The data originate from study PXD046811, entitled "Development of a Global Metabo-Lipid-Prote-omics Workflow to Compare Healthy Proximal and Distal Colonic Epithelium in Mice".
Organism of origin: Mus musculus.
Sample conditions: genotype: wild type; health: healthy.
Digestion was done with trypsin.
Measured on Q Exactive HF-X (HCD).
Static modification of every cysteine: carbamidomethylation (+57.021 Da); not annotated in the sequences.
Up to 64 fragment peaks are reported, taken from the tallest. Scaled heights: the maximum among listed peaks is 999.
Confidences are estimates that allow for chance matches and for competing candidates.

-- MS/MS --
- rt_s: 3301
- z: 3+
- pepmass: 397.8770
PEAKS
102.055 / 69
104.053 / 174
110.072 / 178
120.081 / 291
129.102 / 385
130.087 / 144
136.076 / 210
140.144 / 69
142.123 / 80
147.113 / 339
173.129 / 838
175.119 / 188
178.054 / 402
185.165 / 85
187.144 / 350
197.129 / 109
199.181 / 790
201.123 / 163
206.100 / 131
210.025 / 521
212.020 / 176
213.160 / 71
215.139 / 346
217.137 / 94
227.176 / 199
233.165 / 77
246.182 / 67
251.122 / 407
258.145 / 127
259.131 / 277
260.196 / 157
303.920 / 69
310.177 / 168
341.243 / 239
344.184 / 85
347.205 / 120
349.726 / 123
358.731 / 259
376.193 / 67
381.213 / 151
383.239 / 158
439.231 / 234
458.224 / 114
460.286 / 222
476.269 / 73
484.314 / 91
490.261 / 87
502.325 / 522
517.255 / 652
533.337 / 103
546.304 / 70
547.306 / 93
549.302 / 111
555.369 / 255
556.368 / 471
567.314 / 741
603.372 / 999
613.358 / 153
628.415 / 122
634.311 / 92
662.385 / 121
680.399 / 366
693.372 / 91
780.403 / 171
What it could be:
1. SLNPSFYHVK: 0.99
PTMs: none
Formula: C56H82N14O15
Error: +0.6 ppm
Bond coverage: 8 of 9
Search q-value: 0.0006
Protein: Serine protease 30 (Prss30, Q9QYZ9)
Protein positions: 83-92
Organism: Mus musculus
Observed mass: 1190.609 Da
Order taken from the database: S1-L2
Peak identities: y1 +K 147.113; y2 +V 246.182; y3 +H 383.239; y4 +Y 546.304; y5 +F 693.372; y6 +S 780.403; y7^2 +P 439.231; b2 +SL 201.123; y1-H2O 129.102; y1-NH3 130.087; a2 173.129; Imm-H 110.072; Imm-F 120.081; Imm-Y 136.076